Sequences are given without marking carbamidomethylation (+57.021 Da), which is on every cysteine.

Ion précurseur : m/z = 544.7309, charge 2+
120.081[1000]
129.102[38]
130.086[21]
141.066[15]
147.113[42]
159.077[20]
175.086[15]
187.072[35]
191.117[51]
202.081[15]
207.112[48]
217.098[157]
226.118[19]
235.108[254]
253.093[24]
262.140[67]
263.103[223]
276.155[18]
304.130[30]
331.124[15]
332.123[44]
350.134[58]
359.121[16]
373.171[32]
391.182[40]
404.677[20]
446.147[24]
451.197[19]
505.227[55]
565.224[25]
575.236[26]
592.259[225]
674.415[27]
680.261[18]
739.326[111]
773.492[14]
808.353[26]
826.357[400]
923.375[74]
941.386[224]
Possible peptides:
1. FDSFSNEDK (99%)
PTMs: none; Chemical formula: C47H65N11O19; Intensity explained: 84%; Bond coverage: 8 of 8; Protein's organism: Ramazzottius varieornatus; Measured neutral mass: 1087.447 Da
Interpreted peaks:
  120.081 immonium F
  826.357 y7
  235.108 a2
  592.259 y5
  941.386 y8
  263.103 b2
  739.326 y6
  923.375 y8-H2O
  262.140 y2
  350.134 b3
  505.227 y4
  332.123 b3-H2O
  147.113 y1
  391.182 y3
  129.102 y1-H2O
  373.171 y3-H2O
  808.353 y7-H2O
  575.236 y5-NH3
  130.086 y1-NH3
  404.677 y7-H2O^2
  359.121 NED internal
  202.081 SN internal
  331.124 SNE internal

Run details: The study covers Ramazzottius varieornatus and Hypsibius exemplaris. Sample details: material: storage cells; treatment: starved 48 h. Proteins were digested with trypsin. MS instrument: Orbitrap Exploris 480 | fragmentation: HCD.